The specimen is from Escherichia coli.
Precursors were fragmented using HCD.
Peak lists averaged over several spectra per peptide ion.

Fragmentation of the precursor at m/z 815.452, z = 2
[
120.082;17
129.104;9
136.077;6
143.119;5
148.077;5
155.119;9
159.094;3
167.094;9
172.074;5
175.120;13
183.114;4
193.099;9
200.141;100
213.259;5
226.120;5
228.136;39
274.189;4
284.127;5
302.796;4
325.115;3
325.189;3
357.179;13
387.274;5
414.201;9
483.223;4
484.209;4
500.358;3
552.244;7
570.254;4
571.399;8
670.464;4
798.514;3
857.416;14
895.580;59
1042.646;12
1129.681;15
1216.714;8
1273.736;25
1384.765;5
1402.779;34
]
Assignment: [Carbamidomethyl]-AVEGSSFPQVALLVR - 99%
Calculated monoisotopic mass: 1628.8886 Da | Share of listed intensity explained: 78% | Bonds covered: 12 of 14 | Protein match: Proline--tRNA ligase (proS, P16659) | Position in protein: 285-299
Assignments:
mz,ion
120.082,immonium F
175.120,y1
200.141,a2
226.120,PQ internal
228.136,b2
274.189,y2
325.189,PQV internal
357.179,b3
387.274,y3
414.201,b4
483.223,b5-H2O
500.358,y4
570.254,b6-H2O
571.399,y5
670.464,y6
895.580,y8
1042.646,y9
1129.681,y10
1216.714,y11
1273.736,y12
1384.765,y13-H2O
1402.779,y13